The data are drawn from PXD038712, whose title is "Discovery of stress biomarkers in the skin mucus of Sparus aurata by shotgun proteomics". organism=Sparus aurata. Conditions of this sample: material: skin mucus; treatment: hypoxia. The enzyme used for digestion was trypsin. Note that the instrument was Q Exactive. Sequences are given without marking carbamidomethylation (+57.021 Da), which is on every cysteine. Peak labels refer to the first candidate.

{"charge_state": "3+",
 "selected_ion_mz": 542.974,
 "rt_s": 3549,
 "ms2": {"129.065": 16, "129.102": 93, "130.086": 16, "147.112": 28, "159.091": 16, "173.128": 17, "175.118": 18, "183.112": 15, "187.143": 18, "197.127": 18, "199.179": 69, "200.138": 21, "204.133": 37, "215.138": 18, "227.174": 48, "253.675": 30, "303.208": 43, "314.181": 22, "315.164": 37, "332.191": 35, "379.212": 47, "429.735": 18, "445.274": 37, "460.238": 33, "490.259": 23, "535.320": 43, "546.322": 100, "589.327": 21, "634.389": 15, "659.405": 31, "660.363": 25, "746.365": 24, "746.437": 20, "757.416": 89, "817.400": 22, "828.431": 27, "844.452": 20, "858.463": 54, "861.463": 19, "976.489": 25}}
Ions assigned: y(1)-18 129.102 | y(1)-17 130.086 | y(1) 147.112 | a(2) 200.138 | y(2) 204.133 | y(3)-18 314.181 | y(3)-17 315.164 | y(3) 332.191 | y(4) 445.274 | b(5)-17 535.320 | y(5) 546.322 | b(6)-17 634.389 | y(6) 659.405 | y(7) 746.437 | y(8) 861.463 | y(9) 976.489
Plausible peptides:
#1 QVKPVVDDSLTLQGK (prob. 0.99)
Calculated monoisotopic mass: 1625.8988 Da
Explained intensity: 44%
Species: Sparus aurata
Precursor neutral mass: 1625.900 Da
Order not fixed by the main ion series: Q1-V6
Probably mixed in: LITPAVVSER, 2+, precursor 542.82. Ions: y(1) 175.118 | b(2) 227.174 | y(4) 490.259 | y(5) 589.327 | y(6) 660.363 | y(7) 757.416 | y(8) 858.463